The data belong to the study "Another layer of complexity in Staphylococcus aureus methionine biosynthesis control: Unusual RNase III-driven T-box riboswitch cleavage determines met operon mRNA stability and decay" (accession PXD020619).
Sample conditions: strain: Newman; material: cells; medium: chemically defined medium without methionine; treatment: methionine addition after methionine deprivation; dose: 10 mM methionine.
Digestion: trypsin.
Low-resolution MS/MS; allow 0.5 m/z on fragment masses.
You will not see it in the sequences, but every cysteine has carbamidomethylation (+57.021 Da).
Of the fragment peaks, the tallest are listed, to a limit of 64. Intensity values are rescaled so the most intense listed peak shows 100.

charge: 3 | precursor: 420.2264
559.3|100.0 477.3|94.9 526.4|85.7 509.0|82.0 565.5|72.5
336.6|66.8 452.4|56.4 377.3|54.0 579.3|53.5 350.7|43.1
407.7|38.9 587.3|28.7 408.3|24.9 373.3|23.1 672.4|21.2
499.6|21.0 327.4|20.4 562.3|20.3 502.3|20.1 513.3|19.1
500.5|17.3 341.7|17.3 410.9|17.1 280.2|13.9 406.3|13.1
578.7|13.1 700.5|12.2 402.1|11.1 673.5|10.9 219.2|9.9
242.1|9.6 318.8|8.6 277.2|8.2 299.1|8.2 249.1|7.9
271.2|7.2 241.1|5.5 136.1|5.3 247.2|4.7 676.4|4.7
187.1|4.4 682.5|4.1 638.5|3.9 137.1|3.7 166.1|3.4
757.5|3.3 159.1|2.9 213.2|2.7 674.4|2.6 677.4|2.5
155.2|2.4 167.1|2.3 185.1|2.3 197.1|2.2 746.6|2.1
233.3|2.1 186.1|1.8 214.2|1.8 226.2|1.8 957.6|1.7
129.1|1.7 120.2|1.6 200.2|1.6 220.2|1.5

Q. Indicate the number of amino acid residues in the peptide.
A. 11 residues in total.

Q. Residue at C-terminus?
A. K, that is, lysine.

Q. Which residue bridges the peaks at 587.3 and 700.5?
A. A gap of 113.2 fits leucine or isoleucine (L/I), residue mass 113.1.

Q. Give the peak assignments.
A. 155.2 y1; 373.3 y3; 187.1 y3²⁺; 502.3 y4; 559.3 y5; 280.2 y5²⁺; 672.4 y6; 336.6 y6²⁺; 579.3 y10²⁺; 159.1 b2; 587.3 b5; 700.5 b6; 350.7 b6²⁺; 757.5 b7; 271.2 y5-H2O²⁺; 277.2 b3-H2O; 682.5 b6-H2O; 341.7 b6-H2O²⁺; 120.2 F immonium; 136.1 Y immonium; 673.5 y6 13C

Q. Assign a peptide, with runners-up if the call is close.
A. TGK[+8.0142]YELGEAFK[+8.0142]
Conf.: secure
Not ruled out: none close

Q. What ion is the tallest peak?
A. That's y5 at m/z 559.3, in other words the last 5 residues (GEAFK), charge 1+.

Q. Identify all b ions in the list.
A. b2, b5, b6 and b7.

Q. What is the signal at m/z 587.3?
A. m/z 587.3 is b5: the first 5 residues (TGKYE), charge 1+.